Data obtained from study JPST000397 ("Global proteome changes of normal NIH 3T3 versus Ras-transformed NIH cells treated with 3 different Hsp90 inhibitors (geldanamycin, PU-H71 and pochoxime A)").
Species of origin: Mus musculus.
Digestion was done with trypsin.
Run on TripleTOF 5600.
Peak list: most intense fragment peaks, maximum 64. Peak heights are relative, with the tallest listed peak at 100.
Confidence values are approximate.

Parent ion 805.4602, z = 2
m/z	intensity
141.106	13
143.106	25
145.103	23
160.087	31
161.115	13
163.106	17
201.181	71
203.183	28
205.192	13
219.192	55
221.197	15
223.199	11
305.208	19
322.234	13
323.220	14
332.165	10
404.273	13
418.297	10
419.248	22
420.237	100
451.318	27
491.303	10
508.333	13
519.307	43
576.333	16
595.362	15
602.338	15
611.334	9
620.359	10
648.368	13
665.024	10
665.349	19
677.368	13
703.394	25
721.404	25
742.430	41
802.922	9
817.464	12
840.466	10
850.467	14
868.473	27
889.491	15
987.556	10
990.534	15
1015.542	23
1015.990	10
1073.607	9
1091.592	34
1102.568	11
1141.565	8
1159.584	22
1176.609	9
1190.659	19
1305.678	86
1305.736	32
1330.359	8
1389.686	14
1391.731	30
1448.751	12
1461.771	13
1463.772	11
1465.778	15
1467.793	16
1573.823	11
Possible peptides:
- (+304.21)-DVTTFFSGK(+304.21)	0.90
PTMs: an iTRAQ 8-plex tag on the N-terminus and an iTRAQ 8-plex tag on K9 | Formula: C60[13C]14H116N16[15N]2O21 | Monoisotopic mass: 1608.8973 Da | Measured neutral mass: 1608.906 Da
What each peak is: {"451.318": "y1", "508.333": "y2", "595.362": "y3", "742.430": "y4", "889.491": "y5", "990.534": "y6", "1091.592": "y7", "1190.659": "y8", "420.237": "b1", "519.307": "b2", "620.359": "b3", "721.404": "b4", "868.473": "b5", "1015.542": "b6", "1102.568": "b7", "1159.584": "b8", "1073.607": "y7-H2O", "602.338": "b3-H2O", "703.394": "b4-H2O", "850.467": "b5-H2O", "1141.565": "b8-H2O", "491.303": "a2", "840.466": "a5", "305.208": "intact tag"}